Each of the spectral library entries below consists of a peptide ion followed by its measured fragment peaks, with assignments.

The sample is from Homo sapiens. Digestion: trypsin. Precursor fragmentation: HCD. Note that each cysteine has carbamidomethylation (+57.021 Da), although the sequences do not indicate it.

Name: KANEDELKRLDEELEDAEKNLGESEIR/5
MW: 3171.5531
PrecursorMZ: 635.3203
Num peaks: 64
102.055 478 E immonium
104.053 274
120.081 308
129.102 859
136.076 646
173.129 157
175.119 217 y1
200.140 124 b2
215.140 191 internal EL-CO
235.144 418
240.135 129
243.134 141 internal EL
263.140 141
288.203 460 y2
359.226 297
459.228 122
481.177 279
504.278 596 y4
515.767 173
523.289 135 y9++
524.261 229 b13+++
524.595 242 b13+++ isotope
535.840 176
552.624 123
552.959 167
558.250 178 b5
561.957 216 b14+++
604.972 153 b15+++
623.325 291 y11++
631.913 203 precursor-NH3^5
632.114 460 precursor-NH3^5 isotope
632.312 509 precursor-NH3^5 2nd isotope
632.511 178 precursor-NH3^5 3rd isotope
637.341 126
643.318 152 b16+++
643.646 204
656.843 128 b11++
672.332 226 y6-H2O
680.839 833 y12++
687.292 183 b6
690.341 973 y6
717.445 999
721.864 133
736.352 179 y13-H2O++
736.832 238
745.360 827 y13++
762.130 135
777.373 230 b13-NH3++
785.889 999 b13++
801.898 124 y14++
802.406 157 y14++ isotope
803.427 409 y7
822.440 523
842.429 442 b14++
848.486 237
871.969 126
907.451 141
917.467 473 y8
945.439 347
964.467 126 b16++
1000.483 135
1058.524 507
1064.510 169 b18++
1189.571 137
Conf.: very high, 99%

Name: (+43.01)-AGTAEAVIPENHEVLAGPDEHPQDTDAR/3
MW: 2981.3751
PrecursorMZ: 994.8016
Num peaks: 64
172.072 81 b2
175.119 94 y1
201.087 191 internal AE
212.103 86
227.102 89 internal PE
227.114 76
245.124 87 a3
246.156 999 y2
255.109 284 b3-H2O
267.109 85 internal HE
272.124 250 internal AEA
273.119 365 b3
283.141 73
300.156 91 internal EAV
307.144 109
326.146 511 b4-H2O
341.144 161 internal PEN
344.157 330 b4
359.157 116 internal GTAE
371.193 97 internal AEAV
381.152 109 internal ENH
404.215 92
412.183 89
430.194 179
450.210 86
455.190 93 b5-H2O
462.232 201 y4
473.199 702 b5
478.206 96 internal PENH
501.232 136
526.228 147 b6-H2O
529.263 83
544.236 753 b6
579.256 74
600.300 109
607.247 400 internal PENHE
643.307 129 b7
706.316 287 internal PENHEV
720.334 71
802.369 804 y7
819.400 306
890.436 217
930.440 70
939.437 115 y8
944.447 78
947.463 85
991.937 75
1000.962 71 y18++
1068.469 179 y9
1105.012 105
1114.004 571 y20++
1162.054 73
1170.548 166 y21++
1171.050 284 y21++ isotope
1256.120 118
1280.548 149 y11
1337.568 430 y12
1408.610 336 y13
1410.638 72
1425.660 74 y27-H2O++
1426.661 88
1521.693 253 y14
1620.785 97
1750.832 101
Conf.: very high, 99%

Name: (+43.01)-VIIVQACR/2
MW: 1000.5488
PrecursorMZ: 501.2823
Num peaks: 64
120.081 218
129.102 212
130.086 108
133.043 58 C(cam) immonium
136.076 133
143.081 324 b1
147.113 167
155.119 38
157.134 64
158.093 78 y1-NH3
159.092 161
169.098 41
171.113 54
173.056 73
173.129 65
175.119 437 y1
183.113 49
185.129 57
185.165 281 internal IV-CO
199.108 48
199.181 140 internal II-CO
200.140 87 internal VQ-CO
201.124 88
204.135 50
211.145 61
213.160 213 internal IV
215.139 220
217.154 48
226.119 42
227.175 112 internal II
228.134 111 internal VQ
228.171 70 a2
229.119 62
242.150 55
243.134 42
246.128 61
256.165 618 b2
258.145 61
260.197 54
270.182 71
284.125 43
284.198 90
286.141 76
296.152 58
318.122 166 y2-NH3
324.147 44
328.224 77
335.150 102 y2
343.108 49
344.173 52
355.137 107
369.248 134 b3
389.162 102 y3-NH3
406.186 255 y3
458.310 57
467.241 52
517.223 62 y4-NH3
534.245 520 y4
598.279 73
616.292 75 y5-NH3
633.313 999 y5
729.376 72 y6-NH3
746.397 906 y6
859.481 414 y7
Conf.: very high, 99%

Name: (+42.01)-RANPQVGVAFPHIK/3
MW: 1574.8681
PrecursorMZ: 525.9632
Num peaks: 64
110.071 195 H immonium
115.087 80
120.080 423 F immonium
129.102 320 y1-H2O
130.086 135 y1-NH3
136.076 207
147.113 223 y1
157.098 110 internal VG
187.108 116
187.143 200
191.118 70
200.140 173
209.104 78
226.118 259 internal PQ
235.120 207 internal PH
241.131 235 b4++
244.167 71
249.643 683
296.647 146 b5-NH3++
305.158 321 b5++
332.183 154
341.196 61
354.694 65 b6++
365.193 103
383.205 90 b7++
384.199 999 b3
397.260 195 y3
436.231 103
453.228 133 internal AFPH
480.942 114
493.287 120
493.625 152
494.308 721 y4
498.278 342
508.266 69
549.321 177
566.315 80
581.313 71 b11-H2O++
601.370 87
609.311 972 b5
636.886 180
641.374 191 y5
642.389 91
662.402 253
675.921 89
680.392 126
699.394 94
703.416 156
708.379 166 b6
712.412 763 y6
746.420 76
748.378 120 b7-NH3
765.401 595 b7
775.497 105
802.485 146
811.490 233 y7
836.460 125
864.475 89 b8
868.503 984 y8
915.572 122
935.507 83 b9
967.572 309 y9
1157.186 75
1338.041 60
Conf.: very high, 99%